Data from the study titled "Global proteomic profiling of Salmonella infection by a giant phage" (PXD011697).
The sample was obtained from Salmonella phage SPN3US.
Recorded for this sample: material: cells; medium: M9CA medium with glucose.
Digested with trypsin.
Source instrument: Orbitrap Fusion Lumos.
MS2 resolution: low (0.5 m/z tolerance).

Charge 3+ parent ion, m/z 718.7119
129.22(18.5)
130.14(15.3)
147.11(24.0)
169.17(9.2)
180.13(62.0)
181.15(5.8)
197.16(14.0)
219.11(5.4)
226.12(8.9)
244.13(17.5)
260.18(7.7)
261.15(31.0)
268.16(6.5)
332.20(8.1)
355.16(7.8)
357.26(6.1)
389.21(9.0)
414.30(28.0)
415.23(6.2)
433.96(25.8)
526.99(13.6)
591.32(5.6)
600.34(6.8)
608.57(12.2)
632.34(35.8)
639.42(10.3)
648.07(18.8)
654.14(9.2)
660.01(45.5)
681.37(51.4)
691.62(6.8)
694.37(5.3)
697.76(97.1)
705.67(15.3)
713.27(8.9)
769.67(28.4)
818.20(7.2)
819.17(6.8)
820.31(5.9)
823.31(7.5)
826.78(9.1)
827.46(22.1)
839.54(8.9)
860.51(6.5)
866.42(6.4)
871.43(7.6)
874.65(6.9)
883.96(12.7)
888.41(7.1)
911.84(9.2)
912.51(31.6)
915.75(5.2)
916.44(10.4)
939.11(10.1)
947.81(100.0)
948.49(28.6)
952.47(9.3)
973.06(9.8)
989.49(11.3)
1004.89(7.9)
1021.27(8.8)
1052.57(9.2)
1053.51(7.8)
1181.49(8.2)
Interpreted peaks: y1-H2O (129.22), y1 (147.11), y2 (260.18), b2 (261.15), b3 (332.20), b4 (389.21), y4 (414.30), y4 M+1 (415.23), y8^2 (433.96), y10^2 (526.99), y11^2 (591.32), y17^3 (608.57), y18^3 or b18^3 (632.34), y6 (639.42), y12^2 (648.07), y19^3 (681.37), y13^2 (705.67), y14^2 (769.67), y15^2 (826.78), b8 (860.51), y8 (866.42), y16-H2O^2 (874.65), y16^2 (883.96), y17^2 (911.84), y18^2 (947.81), b19^2 (1004.89), y19^2 (1021.27), y10 (1052.57), y10 M+1 (1053.51), y11 (1181.49)
Interpretation: IM(ox)AGLDKDIEGEARPQPGIK [very strong]
Modifications: oxidation on M2
Chemical formula: C92H156N26O31S
Calculated mass: 2153.1151 Da
Error: -0.5 ppm
Matched intensity: 51%
Bond coverage: 15 of 19
Neutral mass: 2153.114 Da